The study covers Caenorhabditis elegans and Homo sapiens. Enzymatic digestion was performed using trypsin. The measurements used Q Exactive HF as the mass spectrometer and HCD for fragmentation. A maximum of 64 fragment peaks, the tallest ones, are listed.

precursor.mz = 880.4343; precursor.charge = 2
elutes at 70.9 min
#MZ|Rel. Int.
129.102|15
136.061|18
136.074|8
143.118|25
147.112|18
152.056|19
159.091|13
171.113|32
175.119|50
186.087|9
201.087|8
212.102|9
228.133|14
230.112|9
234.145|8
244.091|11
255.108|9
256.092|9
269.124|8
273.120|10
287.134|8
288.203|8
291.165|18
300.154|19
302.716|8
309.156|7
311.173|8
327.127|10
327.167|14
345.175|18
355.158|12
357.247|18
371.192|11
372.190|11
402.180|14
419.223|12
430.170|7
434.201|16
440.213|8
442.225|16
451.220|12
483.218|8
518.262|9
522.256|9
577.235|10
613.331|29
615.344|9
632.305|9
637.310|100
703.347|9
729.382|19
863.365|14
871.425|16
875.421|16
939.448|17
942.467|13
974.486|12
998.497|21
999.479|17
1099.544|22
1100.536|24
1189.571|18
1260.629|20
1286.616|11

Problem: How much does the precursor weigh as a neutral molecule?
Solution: The calculation (m/z − 1.00728) × 2 returns 1758.854 Da.

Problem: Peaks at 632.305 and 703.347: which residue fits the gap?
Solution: The observed gap, 71.042, agrees with the residue mass of alanine (A), 71.037.

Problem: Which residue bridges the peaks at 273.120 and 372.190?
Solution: The spacing comes out at 99.070. That corresponds to valine (V), residue mass 99.068.

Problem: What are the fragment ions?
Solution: 129.102 -> y1-H2O, 147.112 -> y1, 186.087 -> b2, 255.108 -> b3-H2O, 256.092 -> b3-NH3, 269.124 -> QAS-H2O internal, 273.120 -> b3, 287.134 -> QAS internal, 355.158 -> b4-NH3, 357.247 -> y3, 372.190 -> b4, 483.218 -> b5-NH3, 632.305 -> y5, 703.347 -> y6, 871.425 -> precursor-H2O^2+, 875.421 -> y8, 974.486 -> y9, 1189.571 -> y11, 1260.629 -> y12

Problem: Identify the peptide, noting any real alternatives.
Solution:
1. QGSVQASQVTAAN(deam)C(cam)PLK	very likely